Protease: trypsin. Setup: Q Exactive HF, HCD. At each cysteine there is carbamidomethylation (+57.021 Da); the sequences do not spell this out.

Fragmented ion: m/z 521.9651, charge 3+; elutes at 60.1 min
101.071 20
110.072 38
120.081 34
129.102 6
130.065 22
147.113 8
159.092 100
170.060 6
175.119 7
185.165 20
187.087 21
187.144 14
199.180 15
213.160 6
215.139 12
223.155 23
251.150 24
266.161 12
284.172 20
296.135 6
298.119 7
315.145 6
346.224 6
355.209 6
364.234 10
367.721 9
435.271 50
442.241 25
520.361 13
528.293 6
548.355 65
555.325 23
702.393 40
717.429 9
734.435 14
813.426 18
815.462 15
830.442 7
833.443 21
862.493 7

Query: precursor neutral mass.
1562.873 Da, from (m/z − 1.00728) × 3.

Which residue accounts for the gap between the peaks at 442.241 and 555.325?
The interval measures 113.084 and matches leucine or isoleucine (L/I), residue mass 113.084.

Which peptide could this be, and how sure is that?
{"HIIALWQFLSAHK": "99%"}

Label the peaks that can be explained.
101.07 imm. Q
110.07 imm. H
120.08 imm. F
129.10 y(1)-H2O
147.11 y(1)
159.09 imm. W
223.16 a(2)
251.15 b(2)
266.16 y(2)-H2O
284.17 y(2)
296.14 internal-SAH
315.15 internal-WQ
346.22 b(3)-H2O
355.21 y(3)
364.23 b(3)
367.72 b(6)++
435.27 b(4)
442.24 y(4)
520.36 a(5)
548.36 b(5)
555.33 y(5)
702.39 y(6)
734.44 b(6)
813.43 y(7)-NH3
862.49 b(7)

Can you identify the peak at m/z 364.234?
The signal at m/z 364.234 is annotated b(3): the first 3 residues (HII), charge 1+.

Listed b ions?
b2, b3, b4, b5, b6 and b7.

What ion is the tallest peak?
The peak at m/z 159.092 is assigned to imm. W, which represents the immonium ion of tryptophan.